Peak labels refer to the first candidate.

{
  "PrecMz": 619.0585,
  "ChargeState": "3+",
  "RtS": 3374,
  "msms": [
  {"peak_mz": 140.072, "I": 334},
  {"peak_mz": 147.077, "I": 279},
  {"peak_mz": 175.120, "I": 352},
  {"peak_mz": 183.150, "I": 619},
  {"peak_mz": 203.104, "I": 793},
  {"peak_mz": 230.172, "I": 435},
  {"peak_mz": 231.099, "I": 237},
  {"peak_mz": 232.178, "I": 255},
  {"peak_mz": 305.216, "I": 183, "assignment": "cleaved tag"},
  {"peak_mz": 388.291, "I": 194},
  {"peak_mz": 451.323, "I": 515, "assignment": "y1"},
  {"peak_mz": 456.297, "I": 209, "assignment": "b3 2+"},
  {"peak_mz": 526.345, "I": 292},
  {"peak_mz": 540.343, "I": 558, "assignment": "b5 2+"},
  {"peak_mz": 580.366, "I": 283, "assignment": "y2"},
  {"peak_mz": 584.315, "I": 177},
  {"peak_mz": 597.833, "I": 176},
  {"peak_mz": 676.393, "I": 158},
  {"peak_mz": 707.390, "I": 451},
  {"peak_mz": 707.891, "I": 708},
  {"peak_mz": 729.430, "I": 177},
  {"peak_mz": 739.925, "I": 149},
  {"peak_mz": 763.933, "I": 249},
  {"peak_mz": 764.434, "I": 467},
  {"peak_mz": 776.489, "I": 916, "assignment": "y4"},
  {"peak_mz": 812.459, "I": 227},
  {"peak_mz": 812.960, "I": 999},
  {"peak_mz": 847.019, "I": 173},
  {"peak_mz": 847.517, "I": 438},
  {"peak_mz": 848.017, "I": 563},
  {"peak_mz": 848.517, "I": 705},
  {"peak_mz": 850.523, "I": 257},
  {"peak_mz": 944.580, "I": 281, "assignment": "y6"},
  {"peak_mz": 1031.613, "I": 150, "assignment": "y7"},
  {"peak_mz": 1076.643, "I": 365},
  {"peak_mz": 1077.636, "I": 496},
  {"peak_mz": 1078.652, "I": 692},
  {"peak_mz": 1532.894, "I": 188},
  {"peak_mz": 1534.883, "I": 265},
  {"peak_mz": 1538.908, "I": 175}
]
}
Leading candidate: [TMTpro]-SK[TMTpro]SPAPVEK[TMTpro] (confidence 0.99)
PTMs: a TMTpro tag on the N-terminus, a TMTpro tag on K2 and a TMTpro tag on K9 | Formula: C65[13C]21H146N14[15N]6O23 | Calculated monoisotopic mass: 1854.1396 Da | Explained intensity: 20% | Bond coverage: 5 of 8 | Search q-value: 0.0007 | From protein: Zinc finger protein 608 (Znf608, Q56A10) | Position in protein: 1427-1435 | Observed mass: 1854.154 Da | Residues the ladder does not order: S1-K2, P4-A5, P6-V7

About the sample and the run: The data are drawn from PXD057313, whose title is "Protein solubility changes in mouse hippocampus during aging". This one is from Mus musculus. Conditions of this sample: run type: fraction series; material: hippocampus; fraction: 8. Protease for the digest: trypsin. Acquisition: HCD on Orbitrap Exploris 480.